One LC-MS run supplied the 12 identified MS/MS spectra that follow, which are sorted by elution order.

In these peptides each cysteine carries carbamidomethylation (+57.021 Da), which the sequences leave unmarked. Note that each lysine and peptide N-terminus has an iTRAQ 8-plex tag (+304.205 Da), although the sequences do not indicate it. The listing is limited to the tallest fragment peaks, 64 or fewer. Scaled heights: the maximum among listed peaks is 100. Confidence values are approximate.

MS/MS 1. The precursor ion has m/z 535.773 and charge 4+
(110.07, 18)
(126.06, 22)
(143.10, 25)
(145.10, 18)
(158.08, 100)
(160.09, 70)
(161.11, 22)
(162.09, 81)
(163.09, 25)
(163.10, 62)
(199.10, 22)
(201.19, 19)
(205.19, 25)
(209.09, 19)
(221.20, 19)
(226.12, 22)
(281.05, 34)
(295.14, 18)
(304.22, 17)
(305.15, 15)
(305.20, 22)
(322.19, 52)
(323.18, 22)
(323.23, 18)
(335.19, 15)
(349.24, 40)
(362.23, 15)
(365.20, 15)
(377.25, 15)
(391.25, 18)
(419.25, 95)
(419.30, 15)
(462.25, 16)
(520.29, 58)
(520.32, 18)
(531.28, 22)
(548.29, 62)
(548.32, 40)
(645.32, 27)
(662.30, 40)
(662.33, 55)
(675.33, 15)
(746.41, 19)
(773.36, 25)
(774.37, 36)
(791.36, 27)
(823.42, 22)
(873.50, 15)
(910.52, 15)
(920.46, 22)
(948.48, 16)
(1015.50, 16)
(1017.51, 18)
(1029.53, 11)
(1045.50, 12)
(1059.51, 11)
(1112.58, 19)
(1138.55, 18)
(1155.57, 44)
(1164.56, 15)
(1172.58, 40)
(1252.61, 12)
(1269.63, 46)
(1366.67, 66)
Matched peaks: 322.19 y2 +FR, 226.12 y3^2 +E, 662.33 y6 +PGG, 791.36 y7 +E, 1172.58 y10 +PQR, 1269.63 y11 +P, 1366.67 y12 +P, 419.25 b1 +N, 773.36 y7-H2O, 1155.57 y10-NH3, 1252.61 y11-NH3, 675.33 y12-NH3^2, 531.28 precursor-H2O^4
Putative peptide: NEPEPPPQREPGGEFR
Reliability: very strong, 99%
PTMs: only the fixed ones | Monoisotopic mass: 2139.0652 Da | Cleavages seen: 8 of 15 | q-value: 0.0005 | Protein match: LDL receptor related protein associated protein 1 (LRPAP1, A0ABI7ZB08)

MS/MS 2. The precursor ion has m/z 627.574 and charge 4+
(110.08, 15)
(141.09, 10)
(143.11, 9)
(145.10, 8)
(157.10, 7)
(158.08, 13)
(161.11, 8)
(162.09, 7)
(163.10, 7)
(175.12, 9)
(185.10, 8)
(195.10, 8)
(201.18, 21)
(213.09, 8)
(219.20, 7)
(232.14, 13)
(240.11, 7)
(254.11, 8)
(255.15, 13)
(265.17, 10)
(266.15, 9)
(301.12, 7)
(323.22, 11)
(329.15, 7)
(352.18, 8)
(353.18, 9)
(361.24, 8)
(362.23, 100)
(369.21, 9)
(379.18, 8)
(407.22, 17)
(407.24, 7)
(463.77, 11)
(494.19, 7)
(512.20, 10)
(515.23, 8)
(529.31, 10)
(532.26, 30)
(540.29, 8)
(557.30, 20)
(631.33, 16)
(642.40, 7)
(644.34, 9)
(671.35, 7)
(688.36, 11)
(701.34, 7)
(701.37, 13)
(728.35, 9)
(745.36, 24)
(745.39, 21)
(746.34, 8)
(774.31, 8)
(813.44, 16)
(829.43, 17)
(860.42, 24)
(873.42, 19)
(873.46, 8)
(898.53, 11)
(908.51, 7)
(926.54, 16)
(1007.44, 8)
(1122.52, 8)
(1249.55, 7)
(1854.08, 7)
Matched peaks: 175.12 y1 +R, 557.30 y5, 644.34 y6 +S, 829.43 y8 +QG, 529.31 b2 +HS, 813.44 b5 +LGN, 407.22 b5^2, 926.54 b6 +L, 463.77 b6^2, 255.15 y2-NH3
Putative peptide: HSLGNLPSSPPASEQGSPTSPR
Reliability: strong, 90%
PTMs: only the fixed ones | Monoisotopic mass: 2506.2719 Da | Cleavages seen: 7 of 21 | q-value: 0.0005 | Protein match: BAR domain-containing protein (BIN2, A0ABI7ZQ20)

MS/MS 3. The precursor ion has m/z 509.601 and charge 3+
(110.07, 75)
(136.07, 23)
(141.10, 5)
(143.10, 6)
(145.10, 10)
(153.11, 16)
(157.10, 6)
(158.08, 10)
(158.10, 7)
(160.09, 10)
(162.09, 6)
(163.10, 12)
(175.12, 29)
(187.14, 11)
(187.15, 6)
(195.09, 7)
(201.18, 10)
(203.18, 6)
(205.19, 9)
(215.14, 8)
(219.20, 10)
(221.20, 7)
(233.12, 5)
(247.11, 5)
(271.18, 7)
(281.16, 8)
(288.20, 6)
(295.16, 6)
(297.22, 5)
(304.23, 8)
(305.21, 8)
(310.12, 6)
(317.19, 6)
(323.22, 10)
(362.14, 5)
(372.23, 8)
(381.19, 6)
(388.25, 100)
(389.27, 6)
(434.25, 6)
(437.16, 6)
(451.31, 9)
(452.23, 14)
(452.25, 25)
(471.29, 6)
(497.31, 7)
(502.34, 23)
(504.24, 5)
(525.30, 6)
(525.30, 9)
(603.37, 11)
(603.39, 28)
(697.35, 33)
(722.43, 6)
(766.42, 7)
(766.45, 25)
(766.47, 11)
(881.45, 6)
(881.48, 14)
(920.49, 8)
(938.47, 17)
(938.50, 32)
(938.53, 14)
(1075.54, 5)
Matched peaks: 175.12 y1 +R, 288.20 y2 +L, 502.34 y4 +LT, 603.39 y5 +T, 766.45 y6 +Y, 881.48 y7 +D, 938.50 y8 +G, 1075.54 y9 +H, 452.25 b1 +M[+15.9949], 381.19 b4^2 +HGD, 158.10 y1-NH3, 271.18 y2-NH3, 920.49 y8-H2O, 697.35 b4-CH4SO, 504.24 b6-H2O^2, 110.07 immonium H, 136.07 immonium Y
Putative peptide: M[+15.9949]HGDYTLTLR
Reliability: very strong, 99%
PTMs: oxidation on M1 | Monoisotopic mass: 1525.7866 Da | Cleavages seen: 8 of 9 | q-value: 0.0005 | Protein match: Phosphatidylinositol 3-kinase regulatory subunit alpha (PIK3R1, A0ABI8A8S9)

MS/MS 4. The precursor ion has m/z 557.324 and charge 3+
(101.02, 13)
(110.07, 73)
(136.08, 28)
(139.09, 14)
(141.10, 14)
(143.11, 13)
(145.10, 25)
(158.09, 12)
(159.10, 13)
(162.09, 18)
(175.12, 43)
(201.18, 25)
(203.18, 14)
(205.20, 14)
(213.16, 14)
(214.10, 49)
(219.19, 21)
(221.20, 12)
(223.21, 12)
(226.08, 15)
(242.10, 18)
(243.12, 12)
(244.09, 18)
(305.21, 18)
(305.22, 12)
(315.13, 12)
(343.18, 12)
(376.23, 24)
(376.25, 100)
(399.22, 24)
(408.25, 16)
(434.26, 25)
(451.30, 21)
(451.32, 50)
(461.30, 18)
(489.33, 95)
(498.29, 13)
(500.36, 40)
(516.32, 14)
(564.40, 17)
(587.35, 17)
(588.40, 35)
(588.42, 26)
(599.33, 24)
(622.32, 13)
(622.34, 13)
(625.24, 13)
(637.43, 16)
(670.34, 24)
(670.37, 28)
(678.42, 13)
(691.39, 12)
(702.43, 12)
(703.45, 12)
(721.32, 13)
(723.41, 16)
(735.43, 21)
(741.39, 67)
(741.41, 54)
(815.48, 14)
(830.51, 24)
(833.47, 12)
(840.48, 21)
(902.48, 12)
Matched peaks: 175.12 y1 +R, 599.33 y5, 670.37 y6 +A, 741.39 y7 +A, 840.48 y8 +V, 376.25 b1 +A, 489.33 b2 +L, 588.40 b3 +V, 830.51 b5 +NQ, 158.09 y1-NH3, 110.07 immonium H
Putative peptide: ALVNQVAATVHSR
Reliability: very strong, 99%
PTMs: only the fixed ones | Monoisotopic mass: 1668.9578 Da | Cleavages seen: 8 of 12 | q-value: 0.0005 | Protein match: DExD/H-box helicase 60 (DDX60, A0ABI7WU05)

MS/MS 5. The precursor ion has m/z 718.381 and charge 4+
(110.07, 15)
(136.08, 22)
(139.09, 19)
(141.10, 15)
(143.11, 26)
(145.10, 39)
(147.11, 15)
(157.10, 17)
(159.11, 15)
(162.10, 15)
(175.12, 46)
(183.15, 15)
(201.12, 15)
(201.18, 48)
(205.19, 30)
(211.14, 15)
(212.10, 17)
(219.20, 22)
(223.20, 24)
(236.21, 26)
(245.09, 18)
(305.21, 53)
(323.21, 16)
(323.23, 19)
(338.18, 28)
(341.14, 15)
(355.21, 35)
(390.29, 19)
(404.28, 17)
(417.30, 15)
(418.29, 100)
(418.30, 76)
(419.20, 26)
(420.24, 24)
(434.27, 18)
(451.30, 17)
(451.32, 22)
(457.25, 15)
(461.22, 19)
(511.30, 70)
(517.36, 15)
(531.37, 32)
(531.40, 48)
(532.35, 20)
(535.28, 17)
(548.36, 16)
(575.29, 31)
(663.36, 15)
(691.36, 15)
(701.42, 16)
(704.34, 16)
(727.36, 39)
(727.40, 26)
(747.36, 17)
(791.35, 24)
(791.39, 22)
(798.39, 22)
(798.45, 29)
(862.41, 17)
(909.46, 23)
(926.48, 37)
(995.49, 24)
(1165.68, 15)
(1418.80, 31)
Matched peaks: 175.12 y1 +R, 419.20 y3 +PM[+15.9949], 575.29 y5 +GV, 704.34 y6 +E, 791.39 y7 +S, 862.41 y8 +A, 418.30 b1 +I, 531.37 b2 +L, 355.21 y3-CH4SO, 511.30 y5-CH4SO
Putative peptide: ILPNEDDKFTVQASEGVPM[+15.9949]R
Reliability: strong, 90%
PTMs: oxidation on M19 | Monoisotopic mass: 2869.5105 Da | Cleavages seen: 8 of 19 | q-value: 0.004 | Protein match: phosphatidylinositol-3,4,5-trisphosphate 5-phosphatase (INPP5D, A0ABI8A194)

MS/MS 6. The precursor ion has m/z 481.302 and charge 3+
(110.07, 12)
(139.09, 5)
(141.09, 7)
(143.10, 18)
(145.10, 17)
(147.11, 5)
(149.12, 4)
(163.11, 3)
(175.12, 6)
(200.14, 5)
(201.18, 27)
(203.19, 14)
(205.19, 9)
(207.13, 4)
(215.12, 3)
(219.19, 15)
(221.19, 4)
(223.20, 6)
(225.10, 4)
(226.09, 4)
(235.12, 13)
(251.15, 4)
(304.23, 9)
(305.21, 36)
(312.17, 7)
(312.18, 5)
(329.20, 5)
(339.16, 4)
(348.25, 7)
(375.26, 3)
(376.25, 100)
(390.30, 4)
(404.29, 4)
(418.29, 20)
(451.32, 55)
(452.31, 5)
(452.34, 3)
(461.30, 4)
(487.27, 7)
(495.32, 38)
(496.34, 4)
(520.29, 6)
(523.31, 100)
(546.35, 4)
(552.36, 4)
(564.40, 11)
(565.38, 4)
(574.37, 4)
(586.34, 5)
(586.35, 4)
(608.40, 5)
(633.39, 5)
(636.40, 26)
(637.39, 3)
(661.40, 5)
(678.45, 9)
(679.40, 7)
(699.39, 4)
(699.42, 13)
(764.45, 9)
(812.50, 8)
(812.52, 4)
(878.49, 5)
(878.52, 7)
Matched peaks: 451.32 y1 +K, 564.40 y2 +L, 678.45 y3 +N, 376.25 b1 +A, 523.31 b2 +F, 636.40 b3 +L, 764.45 b4 +Q, 348.25 a1, 495.32 a2, 608.40 a3, 305.21 tag ion
Putative peptide: AFLQNLK
Reliability: very strong, 98%
PTMs: only the fixed ones | Monoisotopic mass: 1440.8914 Da | Cleavages seen: 6 of 6 | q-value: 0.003 | Protein match: SAM domain-containing protein (SAMD9L, A0ABI7WMZ1)

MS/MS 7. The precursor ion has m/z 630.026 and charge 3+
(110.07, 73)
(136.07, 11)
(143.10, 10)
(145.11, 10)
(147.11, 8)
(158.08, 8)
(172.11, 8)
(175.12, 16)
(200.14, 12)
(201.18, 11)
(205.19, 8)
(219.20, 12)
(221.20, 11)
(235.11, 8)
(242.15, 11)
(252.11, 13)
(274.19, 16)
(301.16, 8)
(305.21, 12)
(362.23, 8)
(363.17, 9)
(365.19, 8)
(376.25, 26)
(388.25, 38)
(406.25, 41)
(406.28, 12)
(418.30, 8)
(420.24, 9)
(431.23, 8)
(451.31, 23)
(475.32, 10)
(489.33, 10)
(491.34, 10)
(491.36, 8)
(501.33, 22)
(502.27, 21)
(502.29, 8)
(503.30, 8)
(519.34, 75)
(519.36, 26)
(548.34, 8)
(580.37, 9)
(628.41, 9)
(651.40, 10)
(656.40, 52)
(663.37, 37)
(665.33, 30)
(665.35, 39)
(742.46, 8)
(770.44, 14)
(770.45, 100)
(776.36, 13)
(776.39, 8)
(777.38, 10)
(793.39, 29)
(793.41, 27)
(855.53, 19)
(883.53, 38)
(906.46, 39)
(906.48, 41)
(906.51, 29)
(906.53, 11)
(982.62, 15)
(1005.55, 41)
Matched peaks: 175.12 y1 +R, 431.23 y4 +AQG, 502.27 y5 +A, 665.33 y6 +Y, 793.39 y7 +Q, 906.48 y8 +I, 1005.55 y9 +V, 406.25 b1 +T, 519.34 b2 +L, 656.40 b3 +H, 770.45 b4 +N, 883.53 b5 +L, 982.62 b6 +V, 548.34 b7^2 +I, 776.36 y7-NH3, 501.33 b2-H2O, 491.34 a2, 628.41 a3, 855.53 a5, 235.11 int(YA), 252.11 int(HN), 365.19 int(LHN), 110.07 immonium H, 136.07 immonium Y, 305.21 tag ion
Putative peptide: TLHNLVIQYAAQGR
Reliability: very strong, 99%
PTMs: only the fixed ones | Monoisotopic mass: 1887.0633 Da | Cleavages seen: 11 of 13 | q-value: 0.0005 | Protein match: Kinesin light chain (KLC4, A0ABI8AI97)

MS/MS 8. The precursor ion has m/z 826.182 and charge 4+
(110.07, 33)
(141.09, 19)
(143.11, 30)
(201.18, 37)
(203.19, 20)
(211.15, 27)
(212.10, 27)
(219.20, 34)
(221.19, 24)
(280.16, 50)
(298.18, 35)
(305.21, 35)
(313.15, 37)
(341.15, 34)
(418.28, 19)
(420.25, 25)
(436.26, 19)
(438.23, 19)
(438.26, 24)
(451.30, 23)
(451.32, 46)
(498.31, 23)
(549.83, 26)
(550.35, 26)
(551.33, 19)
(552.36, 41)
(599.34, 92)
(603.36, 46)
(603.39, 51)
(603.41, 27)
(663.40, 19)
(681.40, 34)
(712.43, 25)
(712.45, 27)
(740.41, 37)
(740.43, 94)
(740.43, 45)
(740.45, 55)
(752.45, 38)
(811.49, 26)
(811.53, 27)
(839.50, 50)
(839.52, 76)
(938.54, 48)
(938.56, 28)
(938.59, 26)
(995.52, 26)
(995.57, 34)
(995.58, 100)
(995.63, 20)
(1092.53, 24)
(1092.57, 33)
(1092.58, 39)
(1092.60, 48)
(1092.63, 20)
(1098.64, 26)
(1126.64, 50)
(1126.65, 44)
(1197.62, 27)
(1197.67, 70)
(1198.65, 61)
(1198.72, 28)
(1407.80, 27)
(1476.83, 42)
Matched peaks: 451.32 y1 +K, 552.36 y2 +T, 681.40 y3 +E, 752.45 y4 +A, 995.52 y7 +GGE, 1092.58 y8 +P, 603.39 b3 +LGQ, 740.43 b4 +H, 839.50 b5 +V, 938.59 b6 +V, 995.58 b7 +G, 1126.64 b8 +M, 1197.67 b9 +A, 599.34 b9^2, 1407.80 b11 +PL, 663.40 y3-H2O, 1476.83 b12-H2O, 212.10 int(PGG), 280.16 int(PLS-H2O), 298.18 int(PLS), 110.07 immonium H, 305.21 tag ion
Putative peptide: LGQHVVGMAPLSVGSLDDEPGGEAETK
Reliability: very strong, 99%
PTMs: only the fixed ones | Monoisotopic mass: 3300.7121 Da | Cleavages seen: 14 of 26 | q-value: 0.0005 | Protein match: Elongation factor Ts, mitochondrial (TSFM, A0ABI7X906)

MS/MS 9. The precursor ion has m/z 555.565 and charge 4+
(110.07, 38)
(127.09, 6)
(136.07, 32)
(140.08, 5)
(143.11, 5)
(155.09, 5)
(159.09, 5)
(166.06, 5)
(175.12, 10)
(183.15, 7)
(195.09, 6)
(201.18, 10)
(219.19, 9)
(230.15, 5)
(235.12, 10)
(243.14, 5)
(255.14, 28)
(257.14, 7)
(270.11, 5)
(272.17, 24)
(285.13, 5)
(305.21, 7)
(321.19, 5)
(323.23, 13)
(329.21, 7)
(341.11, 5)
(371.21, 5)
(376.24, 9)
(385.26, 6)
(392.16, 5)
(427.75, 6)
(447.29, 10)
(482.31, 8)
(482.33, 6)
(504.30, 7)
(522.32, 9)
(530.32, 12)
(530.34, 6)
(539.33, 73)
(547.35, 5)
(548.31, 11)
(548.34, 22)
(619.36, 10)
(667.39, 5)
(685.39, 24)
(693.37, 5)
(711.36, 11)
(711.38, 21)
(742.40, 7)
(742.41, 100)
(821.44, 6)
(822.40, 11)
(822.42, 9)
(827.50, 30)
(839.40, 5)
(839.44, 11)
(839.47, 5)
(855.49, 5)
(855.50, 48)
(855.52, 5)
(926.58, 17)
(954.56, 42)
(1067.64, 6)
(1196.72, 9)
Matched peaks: 175.12 y1 +R, 272.17 y2 +P, 385.26 y3 +L, 482.31 y4 +P, 539.33 y5 +G, 711.38 y7 +GD, 839.44 y8 +Q, 376.24 b1 +A, 447.29 b2 +A, 548.34 b3 +T, 685.39 b4 +H, 742.41 b5 +G, 855.50 b6 +L, 954.56 b7 +V, 1067.64 b8 +L, 1196.72 b9 +E, 255.14 y2-NH3, 693.37 y7-H2O, 822.40 y8-NH3, 530.32 b3-H2O, 667.39 b4-H2O, 827.50 a6, 926.58 a7, 195.09 int(HG), 110.07 immonium H
Putative peptide: AATHGLVLEALQGDGPLPR
Reliability: very strong, 99%
PTMs: only the fixed ones | Monoisotopic mass: 2218.2377 Da | Cleavages seen: 16 of 18 | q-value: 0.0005 | Protein match: RUS family member 1 (RUSF1, A0ABI7Y781)

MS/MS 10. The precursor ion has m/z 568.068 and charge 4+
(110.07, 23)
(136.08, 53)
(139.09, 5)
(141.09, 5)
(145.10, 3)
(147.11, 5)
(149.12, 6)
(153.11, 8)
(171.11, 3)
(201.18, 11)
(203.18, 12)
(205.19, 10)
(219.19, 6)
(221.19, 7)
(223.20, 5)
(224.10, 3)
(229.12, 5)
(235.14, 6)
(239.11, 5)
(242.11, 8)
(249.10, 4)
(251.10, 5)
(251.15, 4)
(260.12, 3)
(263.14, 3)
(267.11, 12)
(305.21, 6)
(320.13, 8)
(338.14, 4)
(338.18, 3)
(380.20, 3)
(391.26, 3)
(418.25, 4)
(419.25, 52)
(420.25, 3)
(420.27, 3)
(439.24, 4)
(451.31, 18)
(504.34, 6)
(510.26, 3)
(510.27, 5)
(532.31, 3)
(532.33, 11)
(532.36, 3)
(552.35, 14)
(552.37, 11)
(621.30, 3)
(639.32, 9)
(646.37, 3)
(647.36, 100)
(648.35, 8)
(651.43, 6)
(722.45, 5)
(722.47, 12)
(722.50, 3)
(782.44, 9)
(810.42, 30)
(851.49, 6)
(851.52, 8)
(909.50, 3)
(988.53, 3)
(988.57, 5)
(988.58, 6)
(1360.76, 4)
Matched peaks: 451.31 y1 +K, 552.37 y2 +T, 651.43 y3 +V, 722.47 y4 +A, 851.52 y5 +E, 988.58 y6 +H, 1360.76 y10, 419.25 b1 +N, 532.33 b2 +L, 647.36 b3 +D, 810.42 b4 +Y, 909.50 b5 +V, 391.26 a1, 504.34 a2, 242.11 int(ATS-H2O), 251.15 int(IH), 260.12 int(ATS), 320.13 int(HEA-H2O), 338.14 int(HEA), 110.07 immonium H, 136.08 immonium Y
Putative peptide: NLDYVATSIHEAVTK
Reliability: very strong, 99%
PTMs: only the fixed ones | Monoisotopic mass: 2268.2575 Da | Cleavages seen: 11 of 14 | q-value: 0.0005 | Protein match: Aspartate aminotransferase (GOT1, A0ABI7YEG4)

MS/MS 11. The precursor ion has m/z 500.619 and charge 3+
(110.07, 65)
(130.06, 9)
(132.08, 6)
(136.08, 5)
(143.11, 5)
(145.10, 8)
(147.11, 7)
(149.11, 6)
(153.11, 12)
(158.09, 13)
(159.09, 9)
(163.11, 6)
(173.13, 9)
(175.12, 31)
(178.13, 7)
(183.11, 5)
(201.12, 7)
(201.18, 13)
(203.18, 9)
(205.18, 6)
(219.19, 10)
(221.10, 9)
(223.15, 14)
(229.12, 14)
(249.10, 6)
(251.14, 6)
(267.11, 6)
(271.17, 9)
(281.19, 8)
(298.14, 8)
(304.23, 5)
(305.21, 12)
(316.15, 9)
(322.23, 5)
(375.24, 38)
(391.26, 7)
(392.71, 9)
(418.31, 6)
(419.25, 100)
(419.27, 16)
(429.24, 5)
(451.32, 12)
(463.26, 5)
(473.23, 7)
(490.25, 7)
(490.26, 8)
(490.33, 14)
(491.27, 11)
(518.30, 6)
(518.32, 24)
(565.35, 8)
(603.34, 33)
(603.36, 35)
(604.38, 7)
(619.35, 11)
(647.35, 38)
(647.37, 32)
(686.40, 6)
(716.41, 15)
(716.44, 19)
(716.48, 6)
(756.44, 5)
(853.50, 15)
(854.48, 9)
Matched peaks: 175.12 y1 +R, 375.24 y3 +SL, 490.26 y4 +D, 603.34 y5 +L, 716.44 y6 +I, 853.50 y7 +H, 419.25 b1 +N, 518.32 b2 +V, 647.37 b3 +E, 392.71 b4^2 +H, 158.09 y1-NH3, 271.17 y2-NH3, 473.23 y4-NH3, 391.26 a1, 490.33 a2, 173.13 int(SL-CO), 201.12 int(SL), 229.12 int(VE), 110.07 immonium H, 305.21 tag ion
Putative peptide: NVEHILDSLR
Reliability: very strong, 99%
PTMs: only the fixed ones | Monoisotopic mass: 1498.8410 Da | Cleavages seen: 8 of 9 | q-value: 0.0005 | Protein match: NAD kinase 2, mitochondrial (NADK2, A0ABI7YD83)

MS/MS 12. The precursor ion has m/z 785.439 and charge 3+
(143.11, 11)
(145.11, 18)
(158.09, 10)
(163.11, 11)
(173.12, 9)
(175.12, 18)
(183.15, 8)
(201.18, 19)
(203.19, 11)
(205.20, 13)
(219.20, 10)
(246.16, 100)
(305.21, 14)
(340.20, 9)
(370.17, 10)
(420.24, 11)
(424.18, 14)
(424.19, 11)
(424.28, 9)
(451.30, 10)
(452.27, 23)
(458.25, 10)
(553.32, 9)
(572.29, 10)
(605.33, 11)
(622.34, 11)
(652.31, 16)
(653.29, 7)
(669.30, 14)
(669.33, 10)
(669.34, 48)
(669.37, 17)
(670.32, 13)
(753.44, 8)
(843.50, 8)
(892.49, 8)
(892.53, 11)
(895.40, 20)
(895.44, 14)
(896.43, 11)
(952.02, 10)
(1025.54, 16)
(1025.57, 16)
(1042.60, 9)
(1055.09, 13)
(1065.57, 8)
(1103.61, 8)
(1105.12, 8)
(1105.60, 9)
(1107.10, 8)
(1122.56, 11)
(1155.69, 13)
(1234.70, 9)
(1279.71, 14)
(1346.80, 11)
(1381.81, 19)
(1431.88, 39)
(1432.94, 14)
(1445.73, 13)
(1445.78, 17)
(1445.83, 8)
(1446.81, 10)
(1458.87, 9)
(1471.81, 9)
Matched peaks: 175.12 y1 +R, 246.16 y2 +A, 669.33 y7, 895.44 y9 +PE, 1122.56 y12 +GGL, 1445.78 y15 +PLL, 952.02 y19^2, 753.44 b4, 1346.80 b10, 843.50 b13^2 +LPE, 1055.09 b18^2, 158.09 y1-NH3, 652.31 y7-NH3, 892.49 y18-H2O^2, 622.34 b3-H2O, 892.53 b5-NH3, 424.28 a1, 305.21 tag ion
Putative peptide: FTSLRPLLGGLPEPGGPDAR
Reliability: strong, 90%
PTMs: only the fixed ones | Monoisotopic mass: 2353.3061 Da | Cleavages seen: 9 of 19 | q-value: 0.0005 | Protein match: Nurim (NRM, A0ABI8A168)

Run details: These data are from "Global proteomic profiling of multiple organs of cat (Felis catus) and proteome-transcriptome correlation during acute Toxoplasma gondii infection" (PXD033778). The material is from Felis catus. Enzymatic digestion was performed using trypsin. Instrument = TripleTOF 5600.